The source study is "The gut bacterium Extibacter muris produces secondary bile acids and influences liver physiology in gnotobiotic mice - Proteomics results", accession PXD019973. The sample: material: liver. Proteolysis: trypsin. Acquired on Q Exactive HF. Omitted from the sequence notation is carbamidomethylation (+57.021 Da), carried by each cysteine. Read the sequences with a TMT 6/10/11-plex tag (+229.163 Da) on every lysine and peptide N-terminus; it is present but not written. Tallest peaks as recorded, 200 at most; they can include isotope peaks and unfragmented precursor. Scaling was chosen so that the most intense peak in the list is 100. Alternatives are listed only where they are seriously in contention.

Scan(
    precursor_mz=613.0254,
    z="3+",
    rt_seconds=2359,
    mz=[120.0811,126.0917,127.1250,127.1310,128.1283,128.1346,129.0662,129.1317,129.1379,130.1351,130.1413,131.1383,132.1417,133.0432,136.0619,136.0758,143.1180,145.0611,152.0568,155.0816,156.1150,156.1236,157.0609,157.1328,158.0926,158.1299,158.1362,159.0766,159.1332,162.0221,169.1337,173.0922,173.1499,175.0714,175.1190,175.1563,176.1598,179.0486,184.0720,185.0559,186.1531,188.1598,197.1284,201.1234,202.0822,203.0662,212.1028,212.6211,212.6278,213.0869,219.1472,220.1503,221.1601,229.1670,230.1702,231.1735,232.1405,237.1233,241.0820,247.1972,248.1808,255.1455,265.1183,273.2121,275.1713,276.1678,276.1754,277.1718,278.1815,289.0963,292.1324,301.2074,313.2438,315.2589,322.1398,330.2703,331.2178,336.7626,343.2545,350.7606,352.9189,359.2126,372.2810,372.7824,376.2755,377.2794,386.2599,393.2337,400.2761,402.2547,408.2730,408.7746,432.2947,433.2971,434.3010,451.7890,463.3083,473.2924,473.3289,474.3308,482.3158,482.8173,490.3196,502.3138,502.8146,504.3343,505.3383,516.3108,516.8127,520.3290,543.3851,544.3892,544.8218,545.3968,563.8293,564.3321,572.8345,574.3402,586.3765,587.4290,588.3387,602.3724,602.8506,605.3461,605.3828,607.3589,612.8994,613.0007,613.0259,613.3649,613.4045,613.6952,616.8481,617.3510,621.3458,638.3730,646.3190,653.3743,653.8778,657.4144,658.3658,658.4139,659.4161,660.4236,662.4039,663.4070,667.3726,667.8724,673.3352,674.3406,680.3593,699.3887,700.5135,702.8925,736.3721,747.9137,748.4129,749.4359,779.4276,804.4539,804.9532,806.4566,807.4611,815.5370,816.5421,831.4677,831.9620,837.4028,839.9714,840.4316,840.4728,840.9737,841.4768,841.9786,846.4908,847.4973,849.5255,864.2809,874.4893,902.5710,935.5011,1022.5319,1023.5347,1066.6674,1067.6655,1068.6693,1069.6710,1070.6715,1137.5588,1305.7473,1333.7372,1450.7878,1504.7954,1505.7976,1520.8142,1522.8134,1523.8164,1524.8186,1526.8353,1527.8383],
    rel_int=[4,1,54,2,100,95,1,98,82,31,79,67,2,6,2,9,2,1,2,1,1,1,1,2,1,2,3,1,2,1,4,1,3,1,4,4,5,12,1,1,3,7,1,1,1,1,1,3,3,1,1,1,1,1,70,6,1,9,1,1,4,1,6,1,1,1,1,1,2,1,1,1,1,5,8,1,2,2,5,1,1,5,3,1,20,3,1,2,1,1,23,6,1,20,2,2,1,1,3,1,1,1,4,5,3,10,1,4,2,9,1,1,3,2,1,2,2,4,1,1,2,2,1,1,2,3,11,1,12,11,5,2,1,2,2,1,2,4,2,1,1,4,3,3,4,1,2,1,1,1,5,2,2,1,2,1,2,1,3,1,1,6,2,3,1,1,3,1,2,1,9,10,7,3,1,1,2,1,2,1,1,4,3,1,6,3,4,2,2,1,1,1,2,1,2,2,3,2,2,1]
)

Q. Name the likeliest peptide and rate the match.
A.
- LKDSEGSGTAGK - 0.99

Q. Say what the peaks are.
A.
376.2755 y1
433.2971 y2
504.3343 y3
605.3828 y4
662.4039 y5
749.4359 y6
806.4566 y7
935.5011 y8
1022.5319 y9
1137.5588 y10
747.9137 y11^2+
343.2545 b1
700.5135 b2
350.7606 b2^2+
815.5370 b3
408.2730 b3^2+
902.5710 b4
451.7890 b4^2+
516.3108 b5^2+
544.8218 b6^2+
588.3387 b7^2+
616.8481 b8^2+
1333.7372 b9
667.3726 b9^2+
702.8925 b10^2+
658.3658 b9-H2O^2+
315.2589 a1
1305.7473 a9
613.0259 p^3+
184.0720 internal GSG-H2O
202.0822 internal GSG
230.1702 intact tag
127.1250 tag reporter
127.1310 tag reporter
128.1283 tag reporter
128.1346 tag reporter
129.1317 tag reporter
129.1379 tag reporter
130.1351 tag reporter
130.1413 tag reporter
131.1383 tag reporter
132.1417 tag reporter 13C
231.1735 intact tag 13C
377.2794 y1 13C
408.7746 b3^2+ 13C
434.3010 y2 13C
505.3383 y3 13C
516.8127 b5^2+ 13C
613.3649 p^3+ 13C
613.6952 p^3+ 13C2
663.4070 y5 13C
667.8724 b9^2+ 13C
748.4129 y11^2+ 13C
807.4611 y7 13C
816.5421 b3 13C
1023.5347 y9 13C

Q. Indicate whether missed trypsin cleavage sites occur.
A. It contains 1, located after K2.